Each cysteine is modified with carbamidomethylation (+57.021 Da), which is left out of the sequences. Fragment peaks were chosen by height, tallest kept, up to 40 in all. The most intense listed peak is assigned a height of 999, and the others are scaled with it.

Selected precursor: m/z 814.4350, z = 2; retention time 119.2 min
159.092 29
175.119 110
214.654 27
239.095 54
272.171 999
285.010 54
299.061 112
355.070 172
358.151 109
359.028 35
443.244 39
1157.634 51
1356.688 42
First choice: WGNIVDVVVMKDPR (0.90)
Molecular formula: C73H118N20O20S; Monoisotopic mass: 1626.8552 Da; Precursor mass error: +0.2 ppm; Matched intensity: 73%; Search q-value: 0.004; Neutral mass: 1626.855 Da; Stretches of unproven order: W1-N3, V5-D12
Marked peaks: [(175.119, "y1"), (272.171, "y2"), (1157.634, "y10"), (358.151, "b3"), (1356.688, "b12"), (159.092, "imm. W")]

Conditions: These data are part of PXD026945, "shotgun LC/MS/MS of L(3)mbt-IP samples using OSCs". This sample is of Drosophila melanogaster origin. Conditions of this sample: strain: ovarian somatic cells (OSC); material: nuclear extract; medium: Shields and Sang M3 insect medium with fly extract and FBS; extract: anti-L(3)mbt immunoprecipitate. Cleaved with trypsin. These are HCD spectra acquired on Q Exactive Plus.